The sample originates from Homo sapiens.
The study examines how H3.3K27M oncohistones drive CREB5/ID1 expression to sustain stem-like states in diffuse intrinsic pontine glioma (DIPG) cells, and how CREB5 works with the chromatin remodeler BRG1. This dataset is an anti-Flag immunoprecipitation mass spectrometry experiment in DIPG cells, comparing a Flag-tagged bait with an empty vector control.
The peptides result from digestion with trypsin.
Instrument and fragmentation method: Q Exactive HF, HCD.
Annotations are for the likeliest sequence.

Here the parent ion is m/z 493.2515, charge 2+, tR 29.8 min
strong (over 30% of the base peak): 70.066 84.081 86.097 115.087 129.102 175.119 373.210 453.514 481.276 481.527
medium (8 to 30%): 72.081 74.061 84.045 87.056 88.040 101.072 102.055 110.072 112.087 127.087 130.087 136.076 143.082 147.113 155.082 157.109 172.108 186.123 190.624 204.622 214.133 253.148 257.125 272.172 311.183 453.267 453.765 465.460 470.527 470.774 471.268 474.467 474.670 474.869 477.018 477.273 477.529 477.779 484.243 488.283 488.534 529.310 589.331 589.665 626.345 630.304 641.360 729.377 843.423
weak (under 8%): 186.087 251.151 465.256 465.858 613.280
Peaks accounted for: 70.066 -> immonium P; 72.081 -> immonium V; 84.045 -> immonium E-18; 84.081 -> immonium K-17; 87.056 -> immonium N; 101.072 -> immonium Q; 102.055 -> immonium E; 115.087 -> a2; 129.102 -> y1-18; 130.087 -> y1-17; 143.082 -> b2; 147.113 -> y1; 257.125 -> b3; 373.210 -> y3; 484.243 -> y4-18; 613.280 -> y5-17; 630.304 -> y5; 729.377 -> y6; 843.423 -> y7
First choice: AANVQEPEK
Match probability: 0.99
Modifications: none
Formula: C41H68N12O16
Error: +0.8 ppm
Bonds covered: 5 of 8
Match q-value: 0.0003
From protein: Ribosomal RNA processing protein 1 homolog A (RRP1, P56182)
Position in protein: 447-455
Residues the ladder does not order: Q5-E6, P7-E8